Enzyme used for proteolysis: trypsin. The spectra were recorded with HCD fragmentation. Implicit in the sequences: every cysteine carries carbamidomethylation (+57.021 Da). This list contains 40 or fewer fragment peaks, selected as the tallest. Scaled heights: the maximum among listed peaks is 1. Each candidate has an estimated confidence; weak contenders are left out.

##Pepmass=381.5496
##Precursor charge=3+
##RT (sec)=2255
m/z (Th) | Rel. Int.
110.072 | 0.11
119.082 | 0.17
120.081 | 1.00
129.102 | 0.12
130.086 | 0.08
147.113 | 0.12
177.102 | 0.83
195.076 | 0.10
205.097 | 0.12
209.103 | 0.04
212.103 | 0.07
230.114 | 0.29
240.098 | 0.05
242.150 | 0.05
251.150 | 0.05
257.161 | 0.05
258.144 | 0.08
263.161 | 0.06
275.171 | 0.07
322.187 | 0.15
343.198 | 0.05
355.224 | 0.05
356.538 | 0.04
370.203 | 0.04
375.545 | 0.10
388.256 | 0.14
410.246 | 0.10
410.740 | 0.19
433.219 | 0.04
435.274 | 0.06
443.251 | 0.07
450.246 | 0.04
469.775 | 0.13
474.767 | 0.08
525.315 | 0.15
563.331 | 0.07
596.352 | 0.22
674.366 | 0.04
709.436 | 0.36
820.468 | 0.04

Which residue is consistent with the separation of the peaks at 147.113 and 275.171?
Observed difference: 128.058. Matching residue: glutamine (Q). Residue mass: 128.059.

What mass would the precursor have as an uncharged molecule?
The value is 1141.627 Da, the product of (m/z − 1.00728) and 3.

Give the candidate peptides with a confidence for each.
GFTQLAHLQK - very strong, 99%

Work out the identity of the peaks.
110.072 -> imm H, 120.081 -> imm F, 129.102 -> y1-H2O, 130.086 -> y1-NH3, 147.113 -> y1, 177.102 -> a2, 205.097 -> b2, 209.103 -> int AH, 212.103 -> int TQ-H2O, 230.114 -> int TQ, 242.150 -> int QL, 251.150 -> int HL, 257.161 -> y2-H2O, 258.144 -> y2-NH3, 263.161 -> y4^2+, 275.171 -> y2, 322.187 -> int LAH, 343.198 -> int TQL, 355.224 -> y6^2+, 375.545 -> prec-H2O^3+, 388.256 -> y3, 410.740 -> y7-NH3^2+, 435.274 -> int LAHL, 450.246 -> int QLAH, 469.775 -> y8^2+, 525.315 -> y4, 596.352 -> y5, 709.436 -> y6, 820.468 -> y7-NH3